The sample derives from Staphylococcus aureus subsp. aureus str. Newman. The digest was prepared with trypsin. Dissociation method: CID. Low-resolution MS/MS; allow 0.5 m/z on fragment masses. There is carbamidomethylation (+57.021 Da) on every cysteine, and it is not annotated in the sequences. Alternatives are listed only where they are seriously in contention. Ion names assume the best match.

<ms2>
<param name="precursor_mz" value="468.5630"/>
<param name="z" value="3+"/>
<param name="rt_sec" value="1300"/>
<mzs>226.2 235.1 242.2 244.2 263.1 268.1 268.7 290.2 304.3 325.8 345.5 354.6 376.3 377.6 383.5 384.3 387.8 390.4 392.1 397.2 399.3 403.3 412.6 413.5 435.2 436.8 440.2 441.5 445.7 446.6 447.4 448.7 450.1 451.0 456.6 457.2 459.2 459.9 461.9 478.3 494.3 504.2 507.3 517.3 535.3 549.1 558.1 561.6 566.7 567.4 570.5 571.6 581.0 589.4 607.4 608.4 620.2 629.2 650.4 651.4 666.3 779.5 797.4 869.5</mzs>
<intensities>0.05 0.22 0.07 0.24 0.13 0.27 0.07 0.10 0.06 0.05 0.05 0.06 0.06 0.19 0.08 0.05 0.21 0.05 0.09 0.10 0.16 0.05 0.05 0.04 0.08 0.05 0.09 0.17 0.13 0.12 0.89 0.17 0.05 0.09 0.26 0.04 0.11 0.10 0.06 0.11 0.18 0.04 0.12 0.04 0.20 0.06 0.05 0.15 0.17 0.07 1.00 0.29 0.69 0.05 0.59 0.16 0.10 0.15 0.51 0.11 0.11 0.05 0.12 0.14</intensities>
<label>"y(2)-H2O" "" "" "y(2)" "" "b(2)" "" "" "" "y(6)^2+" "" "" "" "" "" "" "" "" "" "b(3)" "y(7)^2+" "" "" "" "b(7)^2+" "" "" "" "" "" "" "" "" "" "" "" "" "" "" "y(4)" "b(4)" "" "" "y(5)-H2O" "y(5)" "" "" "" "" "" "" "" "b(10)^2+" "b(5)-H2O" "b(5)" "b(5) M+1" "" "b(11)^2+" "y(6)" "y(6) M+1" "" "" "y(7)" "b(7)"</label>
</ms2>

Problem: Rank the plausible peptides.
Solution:
1. [-17.0265]-QREPLM[+15.9949]DGPHPK - confident

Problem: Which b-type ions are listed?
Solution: b2, b3, b4, b5, b7, b10 and b11.